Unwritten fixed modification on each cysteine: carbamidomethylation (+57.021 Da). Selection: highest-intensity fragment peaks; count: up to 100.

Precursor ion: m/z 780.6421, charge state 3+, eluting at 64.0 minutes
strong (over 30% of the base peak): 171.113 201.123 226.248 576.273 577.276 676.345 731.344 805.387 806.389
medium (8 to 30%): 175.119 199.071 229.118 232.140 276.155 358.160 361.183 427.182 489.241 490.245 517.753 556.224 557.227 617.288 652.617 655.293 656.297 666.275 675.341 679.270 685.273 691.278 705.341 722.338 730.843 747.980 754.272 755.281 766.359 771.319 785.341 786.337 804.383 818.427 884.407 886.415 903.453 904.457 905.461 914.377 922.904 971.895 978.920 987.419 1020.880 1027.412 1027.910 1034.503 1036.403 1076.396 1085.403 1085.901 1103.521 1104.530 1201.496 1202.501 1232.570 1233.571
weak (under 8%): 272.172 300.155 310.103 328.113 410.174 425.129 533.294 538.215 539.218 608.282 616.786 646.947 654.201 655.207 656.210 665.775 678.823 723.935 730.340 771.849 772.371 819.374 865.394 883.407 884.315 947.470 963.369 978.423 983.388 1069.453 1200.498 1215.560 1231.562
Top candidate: GIEDS(ph)EAS(ph)EEVSEIGDKEEK
Conf.: 98%
Also possible: none close
PTMs: phosphorylation on S5 and phosphorylation on S8 | Formula: C88H144N22O48P2 | Bonds covered: 9 of 19 | Protein match: CRM domain-containing protein (AN1_LOCUS20767, A0A654FWU6) | Position in protein: 118-137 | Organism: Arabidopsis thaliana | Measured neutral mass: 2338.904 Da
Peak annotations:
276.155,y(2)
533.294,y(4)
705.341,y(6)
818.427,y(7)
947.470,y(8)
1034.503,y(9)
517.753,y(9)++
963.369,y(16)++
1020.880,y(17)++
1085.403,y(18)++
723.935,y(18)+++
171.113,b(2)
300.155,b(3)
730.843,y(13)-H3PO4++
771.319,y(13)-NH3++
766.359,y(14)-H3PO4++
914.377,y(16)-H3PO4++
971.895,y(17)-H3PO4++
1076.396,y(18)-H2O++
747.980,parent-H3PO4+++
1085.901,y(18)++ isotope

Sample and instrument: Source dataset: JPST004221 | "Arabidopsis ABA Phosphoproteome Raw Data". Sample organism: Arabidopsis thaliana. Experimental condition: strain: Col-0; genotype: wild type; material: root; treatment: abscisic acid (ABA); dose: 50 µM; time: 0 min; extract: phosphopeptide enrichment (HAMMOC). Proteins were digested with trypsin. Acquisition details: instrument Q Exactive, fragmentation HCD.